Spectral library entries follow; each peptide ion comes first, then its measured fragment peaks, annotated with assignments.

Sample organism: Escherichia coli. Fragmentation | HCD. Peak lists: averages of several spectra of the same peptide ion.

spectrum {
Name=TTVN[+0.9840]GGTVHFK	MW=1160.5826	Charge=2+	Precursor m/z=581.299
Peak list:
    84.045: 16
    84.081: 13 = imm(K-NH3)
    86.097: 36
    95.600: 3
    101.071: 18
    102.055: 3
    104.053: 7
    110.072: 27 = imm(H)
    112.076: 10
    120.081: 12 = imm(F)
    129.102: 19 = y1-H2O
    130.086: 64 = y1-NH3
    136.076: 10
    141.066: 6 = internal GT-H2O
    147.113: 16 = y1
    157.097: 27
    159.076: 8 = internal GT
    164.082: 4
    169.097: 17
    169.133: 3
    173.128: 30 = internal TV-CO
    175.108: 75 = a2
    175.118: 10
    183.113: 4 = internal TV-H2O
    185.092: 79 = b2-H2O
    197.128: 3
    199.180: 7
    201.123: 9 = internal TV
    203.102: 71 = b2
    212.139: 9
    215.102: 4 = internal VN[+0.9840]
    215.139: 5
    237.134: 3 = internal VH
    239.139: 4
    240.134: 5
    257.139: 4 = internal HF-CO
    284.160: 27 = b3-H2O
    285.134: 14 = internal HF
    294.181: 16 = y2
    303.145: 3
    313.114: 3
    412.182: 6
    413.229: 4 = y3-H2O
    430.716: 10 = y8 2+
    431.240: 39 = y3
    452.224: 5
    480.251: 6 = y9 2+
    530.308: 7 = y4
    539.257: 5
    549.242: 4
    567.252: 19
    599.293: 4
    631.356: 4 = y5
    638.325: 4
    666.320: 8
    688.377: 8 = y6
    714.320: 13
    745.398: 30 = y7
    813.389: 5
    842.415: 11 = y8-H2O
    843.407: 8 = y8-H2O iso1
    860.425: 100 = y8
    941.483: 5 = y9-H2O
    959.494: 34 = y9
}
How sure: secure

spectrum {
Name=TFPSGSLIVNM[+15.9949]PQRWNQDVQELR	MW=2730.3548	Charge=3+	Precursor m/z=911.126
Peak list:
    101.071: 7 = imm(Q)
    120.081: 12 = imm(F)
    129.102: 7
    136.076: 8
    142.087: 21
    147.113: 6
    157.097: 13 = internal PS-CO
    175.119: 10 = y1
    185.092: 17 = internal PS
    221.129: 100 = a2
    224.103: 8 = internal PSG-H2O
    242.114: 8 = internal PSG
    249.123: 22 = b2
    288.203: 11 = y2
    311.136: 8
    329.146: 13 = internal PSGS
    414.236: 7
    424.219: 12
    442.230: 17 = internal PSGSL
    527.318: 7
    555.314: 15 = internal PSGSLI
    644.374: 16 = y5
    784.898: 19 = y12 2+
    807.086: 20
    822.417: 11
    828.422: 72 = y21 3+
    858.418: 10 = y13 2+
    902.912: 14
    915.939: 26
    932.973: 18 = y15-CH4SO 2+
    958.536: 13
    964.973: 48 = y15 2+
    989.514: 17 = y16-CH4SO 2+
    1021.515: 42 = y16 2+
    1078.055: 16 = y17 2+
    1118.579: 14
    1121.577: 13 = y18 2+
    1150.088: 29 = y19 2+
    1161.601: 15 = y20-CH4SO 2+
    1193.605: 36 = y20 2+
    1199.087: 9
    1210.131: 36 = y21-CH4SO 2+
    1242.126: 60 = y21 2+
}
How sure: secure

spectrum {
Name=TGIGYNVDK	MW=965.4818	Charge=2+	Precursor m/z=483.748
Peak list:
    101.071: 15
    102.055: 11
    110.071: 71
    112.087: 12
    113.071: 9
    115.087: 10
    120.081: 65
    129.102: 75 = y1-H2O
    130.087: 40 = y1-NH3
    131.082: 83 = a2
    136.076: 87 = imm(Y)
    143.118: 42
    147.113: 73 = y1
    156.077: 9
    157.134: 16
    158.093: 15
    159.077: 73 = b2
    169.098: 10
    169.134: 17
    175.119: 66
    185.092: 9
    186.124: 22
    187.108: 12
    187.144: 46
    193.097: 34
    195.089: 9
    197.129: 20
    199.108: 10
    214.119: 16
    215.103: 10
    215.139: 19
    221.092: 32
    226.118: 17
    239.115: 15
    242.151: 10
    244.130: 11 = y2-H2O
    246.156: 29
    262.140: 62 = y2
    263.106: 12
    278.114: 18
    294.181: 14
    329.147: 12 = internal NVD
    335.135: 72 = internal GYN
    351.203: 32
    361.210: 32 = y3
    376.209: 17
    406.209: 12
    434.204: 13 = internal GYNV
    441.209: 10
    458.233: 40
    466.232: 20
    475.251: 32 = y4
    549.234: 9
    567.279: 33
    638.314: 14 = y5
    652.305: 14
    654.357: 44
    677.326: 19 = y6-H2O
    678.311: 31 = y6-NH3
    695.336: 100 = y6
    719.334: 15
    751.392: 16
    808.421: 18 = y7
    865.442: 13 = y8
}
How sure: secure